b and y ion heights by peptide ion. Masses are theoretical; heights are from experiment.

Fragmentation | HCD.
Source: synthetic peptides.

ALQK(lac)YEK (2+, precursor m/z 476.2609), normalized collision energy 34
(147.113,455) (y1)
(185.128,361) (b2)
(276.155,313) (y2)
(313.187,69) (b3)
(384.200,50) (y5++)
(439.219,667) (y3)
(440.742,75) (y6++)
(513.303,57) (b4)
(639.335,896) (y4)
(676.366,8) (b5)
(767.393,999) (y5)
(880.477,178) (y6)

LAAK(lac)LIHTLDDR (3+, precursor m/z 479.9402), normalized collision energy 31
(175.119,999) (y1)
(185.128,602) (b2)
(256.166,48) (b3)
(290.146,747) (y2)
(310.156,70) (y5++)
(378.685,145) (y6++)
(405.173,80) (y3)
(435.227,67) (y7++)
(456.282,340) (b4)
(460.782,83) (b8++)
(491.769,146) (y8++)
(518.257,191) (y4)
(569.366,106) (b5)
(574.837,35) (b10++)
(591.828,291) (y9++)
(619.305,448) (y5)
(627.346,716) (y10++)
(662.865,574) (y11++)
(682.450,8) (b6)
(756.363,576) (y6)
(869.448,511) (y7)
(920.556,2) (b8)
(982.532,316) (y8)
(1182.648,14) (y9)

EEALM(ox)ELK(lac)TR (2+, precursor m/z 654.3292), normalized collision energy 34
(175.119,999) (y1)
(259.092,183) (b2)
(276.167,149) (y2)
(330.130,181) (b3)
(476.283,255) (y3)
(589.367,333) (y4)
(718.409,531) (y5)
(865.445,561) (y6)

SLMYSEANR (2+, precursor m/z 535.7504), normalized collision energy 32
(175.119,227) (y1)
(201.123,786) (b2)
(289.162,42) (y2)
(332.164,108) (b3)
(360.199,142) (y3)
(370.172,5) (y6++)
(435.692,9) (y7++)
(489.242,144) (y4)
(492.234,8) (y8++)
(495.227,10) (b4)
(576.274,787) (y5)
(582.259,14) (b5)
(739.337,999) (y6)
(870.377,676) (y7)
(983.461,2) (y8)

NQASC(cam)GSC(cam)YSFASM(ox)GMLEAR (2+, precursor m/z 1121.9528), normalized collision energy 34
(175.119,475) (y1)
(243.109,999) (b2)
(246.156,450) (y2)
(314.146,456) (b3)
(375.199,195) (y3)
(401.178,103) (b4)
(488.283,270) (y4)
(619.323,79) (y5)
(676.345,195) (y6)
(910.412,234) (y8)
(981.449,202) (y9)
(1128.518,117) (y10)
(1215.550,164) (y11)

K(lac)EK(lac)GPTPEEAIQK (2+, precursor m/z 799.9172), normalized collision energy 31
(147.113,229) (y1)
(275.171,265) (y2)
(330.166,721) (b2)
(388.255,206) (y3)
(393.206,11) (b6++)
(407.719,31) (y7++)
(459.293,229) (y4)
(506.769,91) (y9++)
(530.282,856) (b3)
(535.280,9) (y10++)
(570.775,39) (b9++)
(587.304,260) (b4)
(588.335,204) (y5)
(606.293,4) (b10++)
(635.338,289) (y11++)
(684.356,6) (b5)
(699.859,50) (y12++)
(785.404,122) (b6)
(814.430,816) (y7)
(915.478,91) (y8)
(1011.499,31) (b8)
(1012.531,579) (y9)
(1069.552,999) (y10)
(1140.542,50) (b9)
(1211.579,67) (b10)
(1269.668,532) (y11)
(1324.663,4) (b11)
(1398.711,65) (y12)
(1452.722,10) (b12)

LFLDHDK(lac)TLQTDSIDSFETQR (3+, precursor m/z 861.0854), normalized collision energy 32
(175.119,280) (y1)
(261.160,190) (b2)
(267.138,19) (y4++)
(303.178,148) (y2)
(340.672,25) (y5++)
(374.244,13) (b3)
(404.225,150) (y3)
(498.243,44) (y8++)
(521.764,16) (b8++)
(533.268,89) (y4)
(626.330,108) (b5)
(642.335,34) (b10++)
(680.336,204) (y5)
(692.859,102) (b11++)
(741.357,178) (b6)
(767.368,623) (y6)
(770.368,42) (y13++)
(793.888,45) (b13++)
(820.892,15) (y14++)
(850.430,24) (b14++)
(882.395,999) (y7)
(941.473,194) (b7)
(978.463,41) (y16++)
(995.479,351) (y8)
(1042.520,260) (b8)
(1082.511,292) (y9)
(1104.506,39) (y18++)
(1155.604,295) (b9)
(1197.538,133) (y10)
(1283.663,69) (b10)
(1298.586,83) (y11)
(1426.645,47) (y12)

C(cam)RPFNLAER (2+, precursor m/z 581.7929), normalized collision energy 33
(175.119,552) (y1)
(304.162,24) (y2)
(317.139,254) (b2)
(375.199,41) (y3)
(375.201,41) (y6++)
(394.697,53) (b6++)
(423.727,127) (y7++)
(488.283,59) (y4)
(602.326,117) (y5)
(675.303,116) (b5)
(749.394,33) (y6)
(788.387,125) (b6)
(846.447,999) (y7)
(859.424,142) (b7)
(988.467,321) (b8)

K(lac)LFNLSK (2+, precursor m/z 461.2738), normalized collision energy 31
(147.113,123) (y1)
(234.145,73) (y2)
(314.207,54) (b2)
(344.705,2) (b5++)
(347.229,24) (y3)
(461.272,999) (y4)
(461.276,999) (b3)
(608.340,176) (y5)
(688.403,13) (b5)
(721.424,76) (y6)
(775.435,3) (b6)

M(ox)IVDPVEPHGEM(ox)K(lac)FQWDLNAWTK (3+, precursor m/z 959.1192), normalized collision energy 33
(147.113,239) (y1)
(248.160,349) (y2)
(261.127,999) (b2)
(360.195,667) (b3)
(434.240,393) (y3)
(475.222,300) (b4)
(505.277,194) (y4)
(619.320,163) (y5)
(732.404,391) (y6)
(847.431,243) (y7)
(897.439,63) (b8)
(989.959,102) (y15++)
(1033.510,331) (y8)
(1034.498,148) (b9)
(1038.486,510) (y16++)
(1091.519,68) (b10)
(1161.569,232) (y9)
(1201.068,438) (y19++)
(1308.637,244) (y10)
(1508.753,70) (y11)
(1655.789,83) (y12)
(1841.853,123) (y14)
(1842.840,126) (b15)

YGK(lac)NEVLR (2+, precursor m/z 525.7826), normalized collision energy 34
(175.119,480) (y1)
(221.092,76) (b2)
(288.203,147) (y2)
(387.271,148) (y3)
(415.740,87) (y6++)
(421.208,209) (b3)
(516.314,174) (y4)
(535.251,18) (b4)
(630.357,684) (y5)
(664.294,13) (b5)
(830.473,310) (y6)
(887.495,999) (y7)

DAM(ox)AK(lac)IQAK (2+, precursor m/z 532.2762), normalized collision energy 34
(147.113,999) (y1)
(187.071,180) (b2)
(218.150,169) (y2)
(230.150,568) (y4++)
(334.107,195) (b3)
(346.208,120) (y3)
(459.293,283) (y4)
(474.763,253) (y8++)
(605.260,62) (b5)
(659.409,248) (y5)
(730.446,424) (y6)
(948.518,196) (y8)